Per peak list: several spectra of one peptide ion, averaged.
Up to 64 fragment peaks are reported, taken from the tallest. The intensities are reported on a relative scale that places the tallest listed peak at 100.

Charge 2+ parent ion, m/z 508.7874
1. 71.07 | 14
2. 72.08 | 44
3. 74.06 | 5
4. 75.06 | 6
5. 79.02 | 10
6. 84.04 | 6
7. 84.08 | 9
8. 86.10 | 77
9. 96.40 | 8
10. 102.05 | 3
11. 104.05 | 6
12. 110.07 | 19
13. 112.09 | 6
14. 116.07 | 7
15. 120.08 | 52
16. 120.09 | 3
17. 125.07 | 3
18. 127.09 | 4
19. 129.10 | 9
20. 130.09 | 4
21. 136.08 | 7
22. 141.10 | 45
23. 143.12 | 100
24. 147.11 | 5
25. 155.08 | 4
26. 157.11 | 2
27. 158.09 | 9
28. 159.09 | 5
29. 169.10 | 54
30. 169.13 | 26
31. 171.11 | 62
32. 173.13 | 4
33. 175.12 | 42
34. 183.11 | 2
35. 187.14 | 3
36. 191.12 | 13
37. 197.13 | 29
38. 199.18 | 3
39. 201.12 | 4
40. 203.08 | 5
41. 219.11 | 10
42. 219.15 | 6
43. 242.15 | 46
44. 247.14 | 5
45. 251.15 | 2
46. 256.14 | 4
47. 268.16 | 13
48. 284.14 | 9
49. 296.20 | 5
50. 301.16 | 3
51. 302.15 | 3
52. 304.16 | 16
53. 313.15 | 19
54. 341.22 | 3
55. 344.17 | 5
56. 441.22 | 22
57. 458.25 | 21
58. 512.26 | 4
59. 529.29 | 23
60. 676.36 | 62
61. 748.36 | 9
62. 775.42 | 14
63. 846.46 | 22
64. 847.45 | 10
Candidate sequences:
1. GIAVFAPWR, 99%
Modifications: none | Formula: C50H73N13O10 | Share of listed intensity explained: 74% | Bonds covered: 6 of 8 | Protein's organism: Escherichia coli | Order not shown by the fragments: G1-I2, P7-W8
Peaks accounted for:
1. 71.07 | 14 unknown
2. 72.08 | 44 immonium V
3. 74.06 | 5 unknown
4. 75.06 | 6 unknown
5. 79.02 | 10 unknown
6. 84.04 | 6 unknown
7. 84.08 | 9 unknown
8. 86.10 | 77 immonium L/I
9. 96.40 | 8 unknown
10. 102.05 | 3 unknown
11. 104.05 | 6 unknown
12. 110.07 | 19 unknown
13. 112.09 | 6 immonium R-NH3
14. 116.07 | 7 unknown
15. 120.08 | 52 immonium F
16. 120.09 | 3 unknown
17. 125.07 | 3 unknown
18. 127.09 | 4 unknown
19. 129.10 | 9 unknown
20. 130.09 | 4 unknown
21. 136.08 | 7 unknown
22. 141.10 | 45 internal AP-CO
23. 143.12 | 100 a2
24. 147.11 | 5 unknown
25. 155.08 | 4 unknown
26. 157.11 | 2 y1-H2O
27. 158.09 | 9 y1-NH3
28. 159.09 | 5 immonium W
29. 169.10 | 54 internal AP
30. 169.13 | 26 unknown
31. 171.11 | 62 b2
32. 173.13 | 4 unknown
33. 175.12 | 42 y1
34. 183.11 | 2 unknown
35. 187.14 | 3 unknown
36. 191.12 | 13 internal FA-CO
37. 197.13 | 29 unknown
38. 199.18 | 3 unknown
39. 201.12 | 4 unknown
40. 203.08 | 5 unknown
41. 219.11 | 10 internal FA
42. 219.15 | 6 internal VF-CO
43. 242.15 | 46 b3
44. 247.14 | 5 internal VF
45. 251.15 | 2 unknown
46. 256.14 | 4 internal PW-CO
47. 268.16 | 13 unknown
48. 284.14 | 9 internal PW
49. 296.20 | 5 unknown
50. 301.16 | 3 unknown
51. 302.15 | 3 unknown
52. 304.16 | 16 unknown
53. 313.15 | 19 unknown
54. 341.22 | 3 b4
55. 344.17 | 5 y2-NH3
56. 441.22 | 22 y3-NH3
57. 458.25 | 21 y3
58. 512.26 | 4 y4-NH3
59. 529.29 | 23 y4
60. 676.36 | 62 y5
61. 748.36 | 9 unknown
62. 775.42 | 14 y6
63. 846.46 | 22 y7
64. 847.45 | 10 y7 iso1

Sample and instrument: Origin (species): Escherichia coli. The fragments were produced by HCD.